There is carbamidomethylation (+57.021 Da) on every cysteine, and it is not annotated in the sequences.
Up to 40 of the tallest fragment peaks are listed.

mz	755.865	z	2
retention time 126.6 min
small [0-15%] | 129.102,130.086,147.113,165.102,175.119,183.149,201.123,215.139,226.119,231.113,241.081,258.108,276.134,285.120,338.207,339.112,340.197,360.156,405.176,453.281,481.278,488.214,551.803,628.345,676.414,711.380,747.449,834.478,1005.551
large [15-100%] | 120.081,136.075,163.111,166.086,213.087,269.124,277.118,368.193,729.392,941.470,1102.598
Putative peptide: LPNGVFTPDFQEF
Confidence: very likely
Matched intensity: 60%; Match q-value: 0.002; Protein match: Dual specificity mitogen-activated protein kinase kinase 2 (MAP2K2, P36507); Protein positions: 333-345; Taxon: Homo sapiens; Precursor neutral mass: 1509.715 Da; Order taken from the database: L1-V5, P8-D9, F10-E12
Assignments: 166.086 = y(1), 481.278 = b(5), 628.345 = b(6), 729.392 = b(7), 941.470 = b(9), 277.118 = y(2)-H2O, 405.176 = y(3)-H2O, 711.380 = b(7)-H2O, 183.149 = a(2), 453.281 = a(5), 213.087 = int(PD), 258.108 = int(QE), 269.124 = int(PNG), 276.134 = int(FQ), 360.156 = int(PDF), 368.193 = int(PNGV), 488.214 = int(PDFQ), 120.081 = imm(F)

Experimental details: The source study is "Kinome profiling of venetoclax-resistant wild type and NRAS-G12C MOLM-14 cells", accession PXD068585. Taxon: Homo sapiens. Conditions of this sample: strain: MOLM-14; material: cells; genotype: NRAS G12C; extract: multiplexed kinase inhibitor bead enrichment. The proteins underwent trypsin digestion. MS/MS on Q Exactive HF, fragmentation by HCD.